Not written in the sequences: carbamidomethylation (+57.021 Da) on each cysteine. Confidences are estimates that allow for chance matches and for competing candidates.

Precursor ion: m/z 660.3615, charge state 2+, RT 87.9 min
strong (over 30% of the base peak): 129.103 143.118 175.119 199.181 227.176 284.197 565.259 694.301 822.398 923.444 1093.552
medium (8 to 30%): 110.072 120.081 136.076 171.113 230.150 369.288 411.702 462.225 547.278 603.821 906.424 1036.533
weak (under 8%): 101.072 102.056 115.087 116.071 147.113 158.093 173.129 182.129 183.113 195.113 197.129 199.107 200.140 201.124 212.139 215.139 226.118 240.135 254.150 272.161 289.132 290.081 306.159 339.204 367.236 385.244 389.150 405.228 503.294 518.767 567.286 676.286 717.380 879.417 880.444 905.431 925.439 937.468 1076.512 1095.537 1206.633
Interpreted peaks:
ion	m/z
y1+	175.119
y2+	306.159
y3+	405.228
y4+	565.259
y5+	694.301
y6+	822.398
y6++	411.702
y7+	923.444
y7++	462.225
y8+	1036.533
y8++	518.767
y9+	1093.552
y9++	547.278
y10+	1206.633
y10++	603.821
b2+	227.176
b3+	284.197
y1-NH3+	158.093
y2-NH3+	289.132
y5-H2O+	676.286
y7-H2O+	905.431
y7-NH3+	906.424
a2+	199.181
internal LG-CO	143.118
internal LG	171.113
internal IT-H2O	197.129
internal TK-H2O	212.139
internal IT	215.139
internal TK	230.150
internal GIT-H2O	254.150
internal GIT	272.161
internal EC	290.081
internal LGIT	385.244
internal ECV	389.150
imm. E	102.056
Match: LLGITKECVMR
P(correct): 99%
Calculated mass: 1318.7101 Da
Error: -1.3 ppm
Cleavages seen: 10 of 10
Source protein: Talin-1 (TLN1, Q9Y490)
Position in protein: 329-339
Neutral mass: 1318.708 Da
Order taken from the database: none

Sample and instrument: Source species: Homo sapiens. Sample details: material: peripheral blood mononuclear cells; treatment: inflammatory stimulation; extract: cytoplasmic protein fraction; method: Q Exactive, shotgun LC-MS/MS. Proteins were proteolysed with trypsin. Acquired with HCD fragmentation.